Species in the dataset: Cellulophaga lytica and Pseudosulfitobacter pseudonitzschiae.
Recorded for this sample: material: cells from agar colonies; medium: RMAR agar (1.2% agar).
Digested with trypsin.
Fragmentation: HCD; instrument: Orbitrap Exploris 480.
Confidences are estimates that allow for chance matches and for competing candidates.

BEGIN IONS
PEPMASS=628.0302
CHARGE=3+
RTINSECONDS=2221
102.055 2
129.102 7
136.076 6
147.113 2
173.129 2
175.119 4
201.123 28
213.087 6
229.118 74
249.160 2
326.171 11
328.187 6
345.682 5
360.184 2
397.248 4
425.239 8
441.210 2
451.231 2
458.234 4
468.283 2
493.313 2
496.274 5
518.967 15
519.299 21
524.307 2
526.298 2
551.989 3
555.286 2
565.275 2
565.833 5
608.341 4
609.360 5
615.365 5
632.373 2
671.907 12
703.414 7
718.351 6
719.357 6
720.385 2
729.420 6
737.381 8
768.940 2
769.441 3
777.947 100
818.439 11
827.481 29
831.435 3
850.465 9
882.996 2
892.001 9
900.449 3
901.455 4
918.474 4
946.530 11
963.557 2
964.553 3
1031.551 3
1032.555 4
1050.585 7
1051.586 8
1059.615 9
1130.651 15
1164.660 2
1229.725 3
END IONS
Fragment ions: 777.947 y14(2+) | 229.118 b2 | 827.481 y15(2+) | 201.123 a2 | 519.299 y14(3+) 13C | 1130.651 y10 | 518.967 y14(3+) | 671.907 y12(2+) | 818.439 y7 | 946.530 y8 | 326.171 int(EVP) | 892.001 y16(2+) | 1059.615 y9 | 425.239 b4 | 703.414 y6 | 328.187 b3 | 729.420 y13(2+) | 213.087 int(PD) | 615.365 y11(2+) | 496.274 int(PDLVA) | 609.360 int(PDLVAL) | 565.833 y10(2+) | 175.119 y1 | 1229.725 y11 | 769.441 y14-H2O(2+) 13C | 551.989 y15(3+) | 102.055 imm. E | 768.940 y14-H2O(2+) | 882.996 y16-H2O(2+) | 632.373 y5 | 524.307 b10-NH3(2+)
Top hit: VEVPDLVALKDALSKER - 0.99
Molecular formula: C83H144N22O27; Monoisotopic mass: 1881.0571 Da; Protein: Cys/Met metabolism pyridoxal-phosphate-dependent protein (Celly_3067, F0RDE2); Location: 368-384; Taxon: Cellulophaga lytica; Order not fixed by the main ion series: L13-E16
Another precursor seems to contribute: KSNQPYISLLEDAFKK (3+, m/z 627.68): 147.113 y1 | 458.234 b4 | 493.313 y4 | 555.286 b5 | 608.341 y5 | 718.351 b6 | 737.381 y6 | 831.435 b7 | 850.465 y7 | 918.474 b8 | 963.557 y8 | 1031.551 b9 | 1050.585 y9